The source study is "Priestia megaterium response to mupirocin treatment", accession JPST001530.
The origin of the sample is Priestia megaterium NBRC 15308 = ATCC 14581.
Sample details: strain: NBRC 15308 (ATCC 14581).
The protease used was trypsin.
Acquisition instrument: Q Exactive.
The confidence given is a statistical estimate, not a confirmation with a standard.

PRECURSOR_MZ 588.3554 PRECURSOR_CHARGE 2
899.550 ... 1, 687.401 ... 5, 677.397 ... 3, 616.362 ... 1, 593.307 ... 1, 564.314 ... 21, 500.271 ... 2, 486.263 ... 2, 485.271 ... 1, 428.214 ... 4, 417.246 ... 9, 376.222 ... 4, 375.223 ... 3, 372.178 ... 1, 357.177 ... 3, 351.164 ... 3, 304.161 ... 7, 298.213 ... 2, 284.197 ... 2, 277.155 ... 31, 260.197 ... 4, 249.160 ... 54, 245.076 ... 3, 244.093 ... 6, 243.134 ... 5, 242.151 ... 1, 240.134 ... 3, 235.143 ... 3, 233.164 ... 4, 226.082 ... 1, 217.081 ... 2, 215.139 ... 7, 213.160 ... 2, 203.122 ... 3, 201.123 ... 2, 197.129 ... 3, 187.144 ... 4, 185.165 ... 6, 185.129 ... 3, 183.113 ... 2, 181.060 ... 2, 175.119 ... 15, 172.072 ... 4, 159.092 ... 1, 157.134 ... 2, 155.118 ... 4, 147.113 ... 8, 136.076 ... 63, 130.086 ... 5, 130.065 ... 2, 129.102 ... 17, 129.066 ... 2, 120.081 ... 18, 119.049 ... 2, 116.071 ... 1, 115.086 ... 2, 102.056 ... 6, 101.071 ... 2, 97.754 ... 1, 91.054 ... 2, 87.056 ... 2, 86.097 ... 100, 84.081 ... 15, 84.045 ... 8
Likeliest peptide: IYVIAIQDIK (prob. 99%)
Precursor mass error: +0.1 ppm | From protein: Lipase family protein (BG04_3382, A0A0B6ACR1) | Position in protein: 534-543 | Observed mass: 1174.696 Da
Fragment matches:
m/z 147.113: y1
m/z 260.197: y2
m/z 375.223: y3
m/z 616.362: y5
m/z 687.401: y6
m/z 899.550: y8
m/z 277.155: b2
m/z 376.222: b3
m/z 129.102: y1-H2O
m/z 130.086: y1-NH3
m/z 485.271: y4-H2O
m/z 486.263: y4-NH3
m/z 249.160: a2
m/z 157.134: int. IA-CO
m/z 185.129: int. IA
m/z 185.165: int. VI-CO
m/z 213.160: int. VI
m/z 242.151: int. IQ
m/z 244.093: int. QD
m/z 284.197: int. VIA
m/z 298.213: int. IAI
m/z 357.177: int. IQD
m/z 428.214: int. AIQD
m/z 84.045: immonium Q-NH3
m/z 84.081: immonium K-NH3
m/z 86.097: immonium L/I
m/z 101.071: immonium Q
m/z 136.076: immonium Y
Looks chimeric with: IEKELEVDEIFIER/3 at m/z 587.98, with y1 175.119, b2 243.134, y2 304.161, y3 417.246, b4 500.271, y4 564.314, y5 677.397